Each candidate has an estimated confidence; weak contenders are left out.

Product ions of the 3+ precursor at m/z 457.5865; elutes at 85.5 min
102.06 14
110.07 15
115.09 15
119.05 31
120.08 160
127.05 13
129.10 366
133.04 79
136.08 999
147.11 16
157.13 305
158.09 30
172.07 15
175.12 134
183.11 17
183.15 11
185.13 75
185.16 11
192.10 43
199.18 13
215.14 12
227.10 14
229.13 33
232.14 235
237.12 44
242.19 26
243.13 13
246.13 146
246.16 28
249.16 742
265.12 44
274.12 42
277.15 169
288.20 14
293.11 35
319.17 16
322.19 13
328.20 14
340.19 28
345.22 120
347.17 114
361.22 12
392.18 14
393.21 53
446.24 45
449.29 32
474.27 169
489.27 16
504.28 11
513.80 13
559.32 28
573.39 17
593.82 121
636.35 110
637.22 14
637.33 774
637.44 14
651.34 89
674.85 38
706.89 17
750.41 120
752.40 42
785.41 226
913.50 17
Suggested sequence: ALC(+57.02)LKPELVN(+0.98)GR
Confidence: 0.50
Close rivals: ALC(+57.02)LKPEIVN(+0.98)GR (confidence 0.50)
The I/L forms fit the peaks equally well.
Fragment matches (first sequence): imm(E) 102.06; imm(C(cam)) 133.04; a2 157.13; y1-17 158.09; y1 175.12; b2 185.13; y2 232.14; int. PEL 340.19; y3 347.17; y7^2+ 393.21; y4 446.24; b9-17^2+ 504.28; y9^2+ 513.80; y5 559.32; y10^2+ 593.82; y7 785.41; y8 913.50

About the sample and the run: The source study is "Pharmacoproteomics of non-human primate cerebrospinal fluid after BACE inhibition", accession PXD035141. The sample was taken from Macaca mulatta. Proteins were cut into peptides with trypsin. Acquired on Q Exactive with HCD.